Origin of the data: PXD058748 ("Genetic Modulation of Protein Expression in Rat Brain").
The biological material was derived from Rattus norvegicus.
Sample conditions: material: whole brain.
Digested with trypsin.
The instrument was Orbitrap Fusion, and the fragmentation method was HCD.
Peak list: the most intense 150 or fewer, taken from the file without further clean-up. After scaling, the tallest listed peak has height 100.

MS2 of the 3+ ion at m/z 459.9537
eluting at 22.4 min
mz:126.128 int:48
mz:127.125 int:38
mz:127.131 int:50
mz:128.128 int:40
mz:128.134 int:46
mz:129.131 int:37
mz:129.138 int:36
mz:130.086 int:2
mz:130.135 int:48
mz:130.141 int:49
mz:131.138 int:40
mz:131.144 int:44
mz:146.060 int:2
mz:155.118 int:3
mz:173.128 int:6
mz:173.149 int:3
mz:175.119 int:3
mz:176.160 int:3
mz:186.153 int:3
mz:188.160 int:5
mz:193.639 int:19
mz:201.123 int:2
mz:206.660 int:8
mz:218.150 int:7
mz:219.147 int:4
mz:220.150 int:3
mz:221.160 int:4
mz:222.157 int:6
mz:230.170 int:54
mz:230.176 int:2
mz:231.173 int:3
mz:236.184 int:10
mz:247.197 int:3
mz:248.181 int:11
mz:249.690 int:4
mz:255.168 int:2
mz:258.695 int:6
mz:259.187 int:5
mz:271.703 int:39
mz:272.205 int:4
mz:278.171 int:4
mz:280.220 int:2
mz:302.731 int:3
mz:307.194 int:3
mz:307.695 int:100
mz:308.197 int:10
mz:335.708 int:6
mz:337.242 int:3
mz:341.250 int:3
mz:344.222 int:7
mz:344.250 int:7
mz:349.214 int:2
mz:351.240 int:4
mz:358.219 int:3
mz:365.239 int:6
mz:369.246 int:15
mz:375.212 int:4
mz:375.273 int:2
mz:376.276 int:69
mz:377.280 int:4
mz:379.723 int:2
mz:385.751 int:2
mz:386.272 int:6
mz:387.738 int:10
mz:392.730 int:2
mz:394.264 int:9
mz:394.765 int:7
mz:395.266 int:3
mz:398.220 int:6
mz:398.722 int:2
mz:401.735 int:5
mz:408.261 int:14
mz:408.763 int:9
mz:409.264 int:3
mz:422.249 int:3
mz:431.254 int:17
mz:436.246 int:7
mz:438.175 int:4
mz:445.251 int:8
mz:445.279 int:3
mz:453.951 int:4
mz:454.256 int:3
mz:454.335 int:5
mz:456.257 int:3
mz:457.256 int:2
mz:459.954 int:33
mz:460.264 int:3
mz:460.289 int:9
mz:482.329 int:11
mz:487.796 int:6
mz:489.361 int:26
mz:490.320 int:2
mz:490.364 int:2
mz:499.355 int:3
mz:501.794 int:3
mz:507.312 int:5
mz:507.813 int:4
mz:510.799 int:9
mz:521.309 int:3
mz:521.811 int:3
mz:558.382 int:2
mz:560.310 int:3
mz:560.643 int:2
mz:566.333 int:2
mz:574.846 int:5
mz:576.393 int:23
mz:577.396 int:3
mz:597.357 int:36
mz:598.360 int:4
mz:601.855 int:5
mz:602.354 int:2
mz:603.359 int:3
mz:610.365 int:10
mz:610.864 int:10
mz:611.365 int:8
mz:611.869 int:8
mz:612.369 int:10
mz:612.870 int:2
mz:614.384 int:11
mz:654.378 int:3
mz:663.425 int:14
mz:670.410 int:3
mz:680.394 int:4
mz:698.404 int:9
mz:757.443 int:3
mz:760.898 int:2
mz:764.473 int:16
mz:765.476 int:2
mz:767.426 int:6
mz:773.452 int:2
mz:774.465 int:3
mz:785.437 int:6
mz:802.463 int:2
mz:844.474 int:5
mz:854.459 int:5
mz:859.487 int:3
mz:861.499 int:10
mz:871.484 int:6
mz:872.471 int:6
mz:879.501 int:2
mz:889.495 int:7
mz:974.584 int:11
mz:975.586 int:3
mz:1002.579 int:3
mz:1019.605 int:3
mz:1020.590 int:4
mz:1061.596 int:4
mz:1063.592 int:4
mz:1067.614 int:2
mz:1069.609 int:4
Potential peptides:
#1 [+229.1629]-RLDTSSLK[+229.1629] (99%)
Modifications: a TMT 6/10/11-plex tag on the N-terminus and a TMT 6/10/11-plex tag on K8 | Molecular formula: C54[13C]8H110N14[15N]2O18 | Mass error: -0.0 ppm | Explained intensity: 69% | Bond coverage: 7 of 7 | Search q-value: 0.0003 | Protein match: Rho guanine nucleotide exchange factor 12 (Arhgef12, Q5BMA6)
Assignments:
  126.128 tag reporter
  127.125 tag reporter
  127.131 tag reporter
  128.128 tag reporter
  128.134 tag reporter
  129.131 tag reporter
  129.138 tag reporter
  130.135 tag reporter
  130.141 tag reporter
  131.138 tag reporter
  131.144 tag reporter
  173.128 internal SL-CO
  193.639 b(1)++
  201.123 internal SL
  230.170 intact tag
  231.173 intact tag iso1
  307.695 b(3)++
  308.197 b(3)++ iso1
  349.214 b(4)-H2O++
  358.219 b(4)++
  376.276 y(1)
  377.280 y(1) iso1
  386.272 b(1)
  392.730 b(5)-H2O++
  401.735 b(5)++
  436.246 b(6)-H2O++
  445.251 b(6)++
  453.951 prec-H2O+++
  459.954 prec+++
  460.289 prec+++ iso1
  482.329 b(2)-NH3
  489.361 y(2)
  490.364 y(2) iso1
  499.355 b(2)
  501.794 b(7)++
  558.382 y(3)-H2O
  576.393 y(3)
  577.396 y(3) iso1
  597.357 b(3)-NH3
  598.360 b(3)-NH3 iso1
  614.384 b(3)
  663.425 y(4)
  698.404 b(4)-NH3
  764.473 y(5)
  765.476 y(5) iso1
  774.465 a(5)
  785.437 b(5)-NH3
  802.463 b(5)
  861.499 a(6)
  871.484 b(6)-H2O
  872.471 b(6)-NH3
  879.501 y(6)
  889.495 b(6)
  974.584 a(7)
  975.586 a(7) iso1
  1002.579 b(7)